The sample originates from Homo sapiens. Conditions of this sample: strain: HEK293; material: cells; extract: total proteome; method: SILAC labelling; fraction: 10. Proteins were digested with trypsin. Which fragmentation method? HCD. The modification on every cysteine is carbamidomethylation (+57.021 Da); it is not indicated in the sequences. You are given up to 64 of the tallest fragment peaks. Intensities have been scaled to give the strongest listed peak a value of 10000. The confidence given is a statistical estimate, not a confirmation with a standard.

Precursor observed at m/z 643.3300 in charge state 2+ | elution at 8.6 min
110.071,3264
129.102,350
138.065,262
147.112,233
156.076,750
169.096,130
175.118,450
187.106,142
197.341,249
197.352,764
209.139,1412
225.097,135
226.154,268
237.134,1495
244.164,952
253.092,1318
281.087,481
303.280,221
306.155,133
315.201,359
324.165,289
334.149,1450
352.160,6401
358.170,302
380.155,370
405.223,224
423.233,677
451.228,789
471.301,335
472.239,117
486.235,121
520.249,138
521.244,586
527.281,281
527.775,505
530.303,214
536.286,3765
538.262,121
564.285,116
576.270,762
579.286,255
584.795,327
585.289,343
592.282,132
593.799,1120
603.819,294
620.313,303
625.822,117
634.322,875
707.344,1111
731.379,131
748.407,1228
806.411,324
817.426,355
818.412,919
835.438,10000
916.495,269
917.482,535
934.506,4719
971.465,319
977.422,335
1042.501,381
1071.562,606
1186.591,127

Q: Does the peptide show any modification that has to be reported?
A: No, nothing to report.

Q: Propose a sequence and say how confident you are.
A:
#1 VDHVSNYRAPK	90%

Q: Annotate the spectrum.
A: {"y1": 147.112, "y2": 244.164, "y3": 315.201, "y4": 471.301, "y6": 748.407, "y7": 835.438, "y8": 934.506, "y9": 1071.562, "y9++": 536.286, "y10": 1186.591, "y10++": 593.799, "b3": 352.160, "b4": 451.228, "b5": 538.262, "b8": 971.465, "b8++": 486.235, "b9": 1042.501, "y1-H2O": 129.102, "y2-H2O": 226.154, "y6-NH3": 731.379, "y7-H2O": 817.426, "y7-NH3": 818.412, "y8-H2O": 916.495, "y8-NH3": 917.482, "y9-H2O++": 527.281, "y9-NH3++": 527.775, "y10-H2O++": 584.795, "y10-NH3++": 585.289, "b3-H2O": 334.149, "b5-H2O": 520.249, "a2": 187.106, "a3": 324.165, "a4": 423.233, "parent-H2O++": 634.322, "internal AP": 169.096, "internal HV-CO": 209.139, "internal DH-CO": 225.097, "internal HV": 237.134, "internal DH": 253.092, "internal SNYR": 521.244, "immonium H": 110.071}

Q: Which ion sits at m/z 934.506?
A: The peak at m/z 934.506 is assigned to y8, which represents the last 8 residues (VSNYRAPK), charge 1+.

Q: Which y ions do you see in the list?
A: y1, y2, y3, y4, y6, y7, y8, y9 and y10.

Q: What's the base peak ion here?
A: Ion y7 is the peak at m/z 835.438: the last 7 residues (SNYRAPK), charge 1+.